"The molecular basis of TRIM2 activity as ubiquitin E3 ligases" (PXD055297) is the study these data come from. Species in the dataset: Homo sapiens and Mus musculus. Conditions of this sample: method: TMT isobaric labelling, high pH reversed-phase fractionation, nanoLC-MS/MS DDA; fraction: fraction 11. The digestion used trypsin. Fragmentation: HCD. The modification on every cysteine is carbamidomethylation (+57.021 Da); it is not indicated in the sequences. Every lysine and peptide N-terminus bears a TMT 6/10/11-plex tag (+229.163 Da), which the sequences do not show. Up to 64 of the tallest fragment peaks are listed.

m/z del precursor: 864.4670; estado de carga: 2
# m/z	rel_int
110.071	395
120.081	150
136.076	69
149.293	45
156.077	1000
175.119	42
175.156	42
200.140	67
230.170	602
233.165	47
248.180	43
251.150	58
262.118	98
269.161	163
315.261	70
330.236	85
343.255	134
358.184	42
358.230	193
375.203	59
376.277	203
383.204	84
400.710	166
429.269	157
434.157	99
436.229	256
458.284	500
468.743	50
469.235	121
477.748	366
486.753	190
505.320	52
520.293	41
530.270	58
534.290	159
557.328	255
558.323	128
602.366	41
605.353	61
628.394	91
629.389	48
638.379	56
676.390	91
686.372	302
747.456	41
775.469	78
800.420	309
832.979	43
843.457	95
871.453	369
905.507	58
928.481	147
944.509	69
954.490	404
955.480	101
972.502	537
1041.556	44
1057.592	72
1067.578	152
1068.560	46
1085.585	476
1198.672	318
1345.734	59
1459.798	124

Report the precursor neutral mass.
Mass (neutral) 1726.919 Da, computed as (m/z − 1.00728) × 2.

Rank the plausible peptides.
{"QAQENATLLFNIH": 0.99}

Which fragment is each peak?
* 110.071 = imm(H)
* 120.081 = imm(F)
* 156.077 = y1
* 230.170 = whole tag
* 251.150 = y2-H2O
* 262.118 = int FN
* 269.161 = y2
* 330.236 = a1
* 358.230 = b1
* 375.203 = int LFN
* 383.204 = y3
* 429.269 = b2
* 530.270 = y4
* 557.328 = b3
* 686.372 = b4
* 800.420 = b5
* 843.457 = a6
* 871.453 = b6
* 944.509 = a7
* 954.490 = b7-H2O
* 955.480 = b7-NH3
* 972.502 = b7
* 1057.592 = a8
* 1067.578 = b8-H2O
* 1068.560 = b8-NH3
* 1085.585 = b8
* 1198.672 = b9
* 1345.734 = b10
* 1459.798 = b11

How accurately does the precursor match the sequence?
m/z (calc) = 864.4675; error = -0.6 ppm.

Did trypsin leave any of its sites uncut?
There are none.